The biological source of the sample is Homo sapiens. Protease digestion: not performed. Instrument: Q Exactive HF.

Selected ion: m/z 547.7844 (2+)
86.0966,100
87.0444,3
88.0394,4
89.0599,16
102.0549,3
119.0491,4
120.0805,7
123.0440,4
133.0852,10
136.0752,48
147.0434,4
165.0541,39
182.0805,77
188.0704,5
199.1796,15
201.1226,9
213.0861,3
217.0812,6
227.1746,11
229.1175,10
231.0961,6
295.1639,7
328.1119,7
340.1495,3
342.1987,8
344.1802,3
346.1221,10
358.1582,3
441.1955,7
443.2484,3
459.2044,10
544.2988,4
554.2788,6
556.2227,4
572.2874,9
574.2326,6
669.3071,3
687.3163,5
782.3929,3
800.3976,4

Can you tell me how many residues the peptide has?
Peptide length = 9 residues.

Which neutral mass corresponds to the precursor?
Applying (m/z − 1.00728) × 2 yields 1093.554 Da.

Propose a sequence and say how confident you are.
SIEELDIIY
Chance of being right: 0.95

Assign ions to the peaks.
[(182.0805, "y1"), (295.1639, "y2"), (201.1226, "b2"), (459.2044, "b4"), (572.2874, "b5"), (687.3163, "b6"), (800.3976, "b7"), (441.1955, "b4-H2O"), (554.2788, "b5-H2O"), (669.3071, "b6-H2O"), (782.3929, "b7-H2O"), (544.2988, "a5"), (199.1796, "internal-II-CO"), (227.1746, "internal-II"), (229.1175, "internal-LD"), (340.1495, "internal-ELD-H2O"), (342.1987, "internal-LDI"), (358.1582, "internal-ELD"), (86.0966, "imm. L/I"), (88.0394, "imm. D"), (102.0549, "imm. E"), (136.0752, "imm. Y")]

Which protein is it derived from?
Developmentally-regulated GTP-binding protein 1 (DRG1, Q9Y295), residues 254 to 262.

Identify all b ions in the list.
b2, b4, b5, b6 and b7.